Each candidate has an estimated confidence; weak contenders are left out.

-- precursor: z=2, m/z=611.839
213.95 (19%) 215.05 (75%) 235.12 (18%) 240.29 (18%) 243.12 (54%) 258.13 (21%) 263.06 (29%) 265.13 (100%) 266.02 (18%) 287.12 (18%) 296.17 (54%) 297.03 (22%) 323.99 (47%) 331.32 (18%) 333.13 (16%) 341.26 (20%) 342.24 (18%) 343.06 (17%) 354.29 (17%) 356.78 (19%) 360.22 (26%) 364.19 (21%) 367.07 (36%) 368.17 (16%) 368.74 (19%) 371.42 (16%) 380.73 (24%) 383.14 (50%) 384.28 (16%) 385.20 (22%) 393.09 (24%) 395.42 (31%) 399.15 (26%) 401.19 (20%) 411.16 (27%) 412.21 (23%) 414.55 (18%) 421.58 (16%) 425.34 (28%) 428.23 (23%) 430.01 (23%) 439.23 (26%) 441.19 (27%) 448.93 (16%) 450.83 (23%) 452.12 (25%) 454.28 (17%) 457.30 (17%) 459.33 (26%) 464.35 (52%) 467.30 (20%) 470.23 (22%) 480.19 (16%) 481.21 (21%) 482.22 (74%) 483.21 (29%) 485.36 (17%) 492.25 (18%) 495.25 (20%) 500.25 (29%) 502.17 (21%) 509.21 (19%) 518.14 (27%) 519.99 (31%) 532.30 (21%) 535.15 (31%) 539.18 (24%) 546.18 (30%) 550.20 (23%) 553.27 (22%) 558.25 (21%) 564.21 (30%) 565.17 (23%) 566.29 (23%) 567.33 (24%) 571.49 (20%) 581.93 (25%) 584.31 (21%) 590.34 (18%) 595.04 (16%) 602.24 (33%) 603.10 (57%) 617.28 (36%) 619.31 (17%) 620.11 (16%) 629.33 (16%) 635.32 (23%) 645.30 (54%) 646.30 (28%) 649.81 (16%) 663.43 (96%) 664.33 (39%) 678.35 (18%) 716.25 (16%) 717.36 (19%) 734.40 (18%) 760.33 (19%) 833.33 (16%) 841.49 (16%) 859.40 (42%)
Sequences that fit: {"EIVSAYPVVVF": "99%"}
Mods: none | Intensity explained: 28% | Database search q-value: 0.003 | Neutral mass: 1221.663 Da | Termini: one end was not made by the enzyme | Order not shown by the fragments: E1-I2, V3-A5, V10-F11
Peak annotations:
ion	m/z
y2 +VF	265.13
y3 +V	364.19
b2 +EI	243.12
b5 +VSA	500.25
b6 +Y	663.43
b7 +P	760.33
b8 +V	859.40
b4-H2O	411.16
b5-H2O	482.22
b6-H2O	645.30
a2	215.05
a4	401.19
p-H2O^2	603.10
b5-H2O+i	483.21
b6-H2O+i	646.30
b6+i	664.33

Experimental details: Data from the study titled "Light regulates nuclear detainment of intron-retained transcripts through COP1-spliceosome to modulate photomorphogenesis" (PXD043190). The sample was prepared from Arabidopsis thaliana. Experimental condition: genotype: DCS5 overexpression (YFP tag); treatment: immunoprecipitation bait DCS5 (YFP tag). Protease used: trypsin. Setup: Orbitrap Fusion, HCD. The fragment scans are low resolution (about ±0.5 m/z).